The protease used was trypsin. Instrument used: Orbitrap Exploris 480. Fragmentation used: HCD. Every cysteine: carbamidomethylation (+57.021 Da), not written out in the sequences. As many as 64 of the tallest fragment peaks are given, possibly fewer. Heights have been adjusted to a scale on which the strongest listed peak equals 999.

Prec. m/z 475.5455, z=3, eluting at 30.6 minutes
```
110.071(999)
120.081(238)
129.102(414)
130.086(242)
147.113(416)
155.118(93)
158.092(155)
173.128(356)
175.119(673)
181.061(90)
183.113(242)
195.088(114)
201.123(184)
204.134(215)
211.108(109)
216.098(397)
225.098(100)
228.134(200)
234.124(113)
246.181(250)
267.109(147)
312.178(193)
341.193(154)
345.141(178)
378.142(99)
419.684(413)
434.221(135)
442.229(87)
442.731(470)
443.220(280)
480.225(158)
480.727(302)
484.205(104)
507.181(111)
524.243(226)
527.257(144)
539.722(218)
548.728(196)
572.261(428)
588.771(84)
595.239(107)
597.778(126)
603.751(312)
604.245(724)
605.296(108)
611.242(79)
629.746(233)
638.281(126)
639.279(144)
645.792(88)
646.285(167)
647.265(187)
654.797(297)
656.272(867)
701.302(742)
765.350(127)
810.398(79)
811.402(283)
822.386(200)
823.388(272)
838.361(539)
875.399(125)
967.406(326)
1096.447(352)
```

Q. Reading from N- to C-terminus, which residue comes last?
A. That is arginine (R).

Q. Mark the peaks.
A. 175.119 y1; 312.178 y2; 443.220 y3; 572.261 y4; 701.302 y5; 838.361 y6; 419.684 y6 2+; 967.406 y7; 484.205 y7 2+; 1096.447 y8; 548.728 y8 2+; 656.272 y10 2+; 201.123 b2; 158.092 y1-NH3; 539.722 y8-H2O 2+; 603.751 y9-H2O 2+; 604.245 y9-NH3 2+; 647.265 y10-H2O 2+; 183.113 b2-H2O; 173.128 a2; 216.098 internal-SQ; 267.109 internal-EH; 345.141 internal-SQE; 110.071 imm. H

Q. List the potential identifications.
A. LSQEEHEEMHR
Confidence: very high

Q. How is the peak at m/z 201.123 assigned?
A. m/z: 201.123 | Ion: b2 | Description: the first 2 residues (LS), charge 1+